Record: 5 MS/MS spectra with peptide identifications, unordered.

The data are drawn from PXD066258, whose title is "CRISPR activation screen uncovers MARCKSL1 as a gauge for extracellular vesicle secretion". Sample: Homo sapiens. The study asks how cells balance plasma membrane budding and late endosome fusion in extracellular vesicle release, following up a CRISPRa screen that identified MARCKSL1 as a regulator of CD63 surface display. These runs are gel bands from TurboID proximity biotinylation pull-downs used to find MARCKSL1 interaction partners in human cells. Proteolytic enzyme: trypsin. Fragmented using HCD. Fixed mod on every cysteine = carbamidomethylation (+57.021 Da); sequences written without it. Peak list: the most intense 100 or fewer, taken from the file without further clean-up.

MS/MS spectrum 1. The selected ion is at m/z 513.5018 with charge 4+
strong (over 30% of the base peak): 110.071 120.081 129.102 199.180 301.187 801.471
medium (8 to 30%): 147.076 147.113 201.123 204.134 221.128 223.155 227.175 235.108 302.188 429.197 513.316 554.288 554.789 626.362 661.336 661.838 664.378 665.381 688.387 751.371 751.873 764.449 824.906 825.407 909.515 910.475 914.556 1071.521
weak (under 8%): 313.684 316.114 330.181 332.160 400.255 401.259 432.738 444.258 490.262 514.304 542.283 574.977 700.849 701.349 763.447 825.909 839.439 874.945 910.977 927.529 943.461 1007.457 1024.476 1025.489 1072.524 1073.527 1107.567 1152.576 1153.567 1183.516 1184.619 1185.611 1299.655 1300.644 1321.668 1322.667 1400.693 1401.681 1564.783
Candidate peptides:
1. SSEVFTTFKQEMEKMTK	90%
Chemical formula: C89H143N21O30S2
Backbone bonds with an ion: 6 of 16
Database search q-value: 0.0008
Fragment matches: imm(F) 120.081; y1-H2O 129.102; a2 147.076; y1 147.113; y11++ 700.849; y11++ isotope 701.349; y12++ 751.371; y12++ isotope 751.873; y13++ 824.906; y13++ isotope 825.407; y13++ 2nd isotope 825.909; y8-NH3 1007.457; y8 1024.476; y9 1152.576; y11 1400.693

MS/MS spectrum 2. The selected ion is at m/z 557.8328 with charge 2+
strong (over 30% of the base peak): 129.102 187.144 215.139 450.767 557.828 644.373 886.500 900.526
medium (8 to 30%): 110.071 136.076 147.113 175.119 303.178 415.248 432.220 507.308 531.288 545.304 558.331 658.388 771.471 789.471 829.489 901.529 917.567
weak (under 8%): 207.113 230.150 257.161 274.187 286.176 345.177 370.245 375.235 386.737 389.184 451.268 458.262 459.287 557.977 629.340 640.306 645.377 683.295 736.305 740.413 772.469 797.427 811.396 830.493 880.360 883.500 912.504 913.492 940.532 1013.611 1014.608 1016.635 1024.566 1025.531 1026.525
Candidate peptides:
1. TLAGKLVEQR	99%
Chemical formula: C48H87N15O15
Backbone bonds with an ion: 9 of 9
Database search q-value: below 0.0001
Fragment matches: y1 175.119; a2 187.144; b2 215.139; internal AGK 257.161; b3 286.176; y2 303.178; internal LAGK 370.245; y6++ 386.737; y7++ 415.248; y3 432.220; y8++ 450.767; y8++ isotope 451.268; y9++ 507.308; y4 531.288; y5 644.373; y5 isotope 645.377; y7 829.489; y7 isotope 830.493; y8-NH3 883.500; y8 900.526; y8 isotope 901.529; y9 1013.611; y9 isotope 1014.608

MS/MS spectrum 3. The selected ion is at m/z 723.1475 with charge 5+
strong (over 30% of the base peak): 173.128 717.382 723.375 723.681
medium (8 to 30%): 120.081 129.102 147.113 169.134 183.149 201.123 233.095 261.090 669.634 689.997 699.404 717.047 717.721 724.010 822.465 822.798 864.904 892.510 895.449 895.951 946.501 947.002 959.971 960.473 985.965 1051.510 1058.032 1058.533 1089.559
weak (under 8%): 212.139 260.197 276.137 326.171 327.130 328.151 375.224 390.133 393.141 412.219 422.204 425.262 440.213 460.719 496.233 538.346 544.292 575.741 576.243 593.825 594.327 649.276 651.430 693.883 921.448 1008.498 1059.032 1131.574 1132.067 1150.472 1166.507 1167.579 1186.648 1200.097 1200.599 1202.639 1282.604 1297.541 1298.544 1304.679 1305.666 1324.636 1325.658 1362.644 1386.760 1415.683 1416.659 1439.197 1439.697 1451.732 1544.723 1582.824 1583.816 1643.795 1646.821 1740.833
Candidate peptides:
1. SIMEECGGVHIHFPVEGSGSDTVVIRGPSSDVEK	90%
Chemical formula: C153H243N43O54S2
Backbone bonds with an ion: 11 of 33
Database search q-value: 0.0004
Fragment matches: imm(F) 120.081; y1-H2O 129.102; y1 147.113; a2 173.128; b2 201.123; internal PVE 326.171; y3 375.224; internal MEE 390.133; y10++ 544.292; y11++ 593.825; y11++ isotope 594.327; y13++ 693.883; y18++ 895.449; y18++ isotope 895.951; y19++ 959.971; y19++ isotope 960.473; y21++ 1058.032; y21++ isotope 1058.533; y21++ 2nd isotope 1059.032; y22++ 1131.574; y22++ isotope 1132.067; y11 1186.648; y23++ 1200.097; y23++ isotope 1200.599; y13 1386.760

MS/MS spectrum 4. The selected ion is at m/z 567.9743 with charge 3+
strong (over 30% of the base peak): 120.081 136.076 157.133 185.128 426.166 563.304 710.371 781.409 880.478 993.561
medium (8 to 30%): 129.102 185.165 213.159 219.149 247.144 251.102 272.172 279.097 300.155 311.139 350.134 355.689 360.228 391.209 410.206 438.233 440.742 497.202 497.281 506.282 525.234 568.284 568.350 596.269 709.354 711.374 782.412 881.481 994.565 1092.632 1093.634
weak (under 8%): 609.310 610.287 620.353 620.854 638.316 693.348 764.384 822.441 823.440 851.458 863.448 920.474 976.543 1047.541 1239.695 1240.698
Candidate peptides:
1. LADYFVLVAFGPHPR	99%
Chemical formula: C83H120N20O19
Backbone bonds with an ion: 11 of 14
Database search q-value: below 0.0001
Fragment matches: imm(F) 120.081; imm(Y) 136.076; a2 157.133; b2 185.128; internal VL-CO 185.165; internal VL 213.159; internal FV-CO 219.149; internal FV 247.144; internal DY-CO 251.102; y2 272.172; internal DY 279.097; b3 300.155; internal YF 311.139; internal ADY 350.134; y6++ 355.689; internal FVL 360.228; y7++ 391.209; internal YFV 410.206; internal DYF 426.166; y8++ 440.742; internal ADYF 497.202; y9++ 497.281; y4 506.282; internal DYFV 525.234; y5 563.304; b5 610.287; y11++ 620.353; y11++ isotope 620.854; y6-NH3 693.348; b6 709.354; y6 710.371; y6 isotope 711.374; y7-NH3 764.384; y7 781.409; y7 isotope 782.412; b7 822.441; b7 isotope 823.440; prec++ 851.458; y8-NH3 863.448; y8 880.478; y8 isotope 881.481; y9-NH3 976.543; y9 993.561; y9 isotope 994.565; y10 1092.632; y10 isotope 1093.634; y11 1239.695; y11 isotope 1240.698

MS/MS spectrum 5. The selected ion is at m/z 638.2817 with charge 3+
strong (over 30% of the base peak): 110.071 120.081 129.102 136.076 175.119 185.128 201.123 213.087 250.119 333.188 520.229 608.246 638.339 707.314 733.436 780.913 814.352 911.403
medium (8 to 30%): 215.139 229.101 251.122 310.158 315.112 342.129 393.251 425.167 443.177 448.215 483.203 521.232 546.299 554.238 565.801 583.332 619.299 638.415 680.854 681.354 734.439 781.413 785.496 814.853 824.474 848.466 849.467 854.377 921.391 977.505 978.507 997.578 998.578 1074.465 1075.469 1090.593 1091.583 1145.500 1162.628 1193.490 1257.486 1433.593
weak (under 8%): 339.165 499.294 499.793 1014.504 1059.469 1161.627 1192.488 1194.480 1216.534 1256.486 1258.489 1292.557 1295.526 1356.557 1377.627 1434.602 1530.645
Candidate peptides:
1. GDIPPGCAAYGFVCDGTR	99%
Chemical formula: C81H121N23O27S2
Backbone bonds with an ion: 13 of 17
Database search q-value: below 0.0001
Fragment matches: imm(F) 120.081; imm(Y) 136.076; y1 175.119; internal PGC 315.112; y3 333.188; y4 448.215; internal PPGCA 483.203; internal PPGCAA 554.238; y5 608.246; y6 707.314; y15++ 814.352; y15++ isotope 814.853; y7 854.377; y8 911.403; y9 1074.465; y9 isotope 1075.469; y10 1145.500; y11 1216.534; y13 1433.593; y13 isotope 1434.602; y14 1530.645